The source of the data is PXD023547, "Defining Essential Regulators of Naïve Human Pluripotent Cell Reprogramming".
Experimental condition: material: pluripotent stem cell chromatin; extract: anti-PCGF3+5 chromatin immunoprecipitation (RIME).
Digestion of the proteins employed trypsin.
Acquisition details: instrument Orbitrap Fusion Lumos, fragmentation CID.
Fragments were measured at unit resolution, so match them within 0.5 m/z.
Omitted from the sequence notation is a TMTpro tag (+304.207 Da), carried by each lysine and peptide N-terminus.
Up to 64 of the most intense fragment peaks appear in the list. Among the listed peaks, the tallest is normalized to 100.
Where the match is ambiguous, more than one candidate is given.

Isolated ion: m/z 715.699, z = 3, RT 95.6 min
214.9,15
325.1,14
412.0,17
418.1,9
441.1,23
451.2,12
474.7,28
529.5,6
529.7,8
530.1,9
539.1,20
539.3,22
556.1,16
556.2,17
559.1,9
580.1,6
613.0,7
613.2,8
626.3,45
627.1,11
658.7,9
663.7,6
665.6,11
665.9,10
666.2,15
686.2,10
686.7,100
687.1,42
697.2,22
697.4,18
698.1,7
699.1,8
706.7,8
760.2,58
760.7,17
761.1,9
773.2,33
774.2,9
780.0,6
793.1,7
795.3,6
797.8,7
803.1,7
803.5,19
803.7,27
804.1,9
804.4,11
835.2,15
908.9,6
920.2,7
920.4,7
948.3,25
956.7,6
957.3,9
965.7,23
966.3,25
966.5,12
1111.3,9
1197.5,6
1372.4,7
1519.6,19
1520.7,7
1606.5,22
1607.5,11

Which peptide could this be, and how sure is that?
ATENDIYNFFSPLNPV (almost certain, 99%)

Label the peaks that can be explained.
686.7: b(9)++
760.2: b(10)++
626.3: y(6)
773.2: y(7)
474.7: b(6)++
803.7: b(11)++
948.3: b(6)
966.3: b(14)++
539.3: y(5)
1606.5: b(11)
1519.6: b(10)
556.2: b(7)++
214.9: y(2)
835.2: b(5)
1607.5: b(11) iso1
627.1: y(6) iso1
418.1: b(5)++
1111.3: b(7)
774.2: y(7) iso1
613.2: b(8)++
1372.4: b(9)
920.4: y(8)
1520.7: b(10) iso1
908.9: b(13)++
1197.5: y(10)
956.7: b(14)-H2O++

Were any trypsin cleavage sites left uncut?
None were missed.

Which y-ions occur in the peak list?
y2, y5, y6, y7, y8 and y10.

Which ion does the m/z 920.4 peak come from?
m/z 920.4 represents y(8), namely the last 8 residues (FFSPLNPV), charge 1+.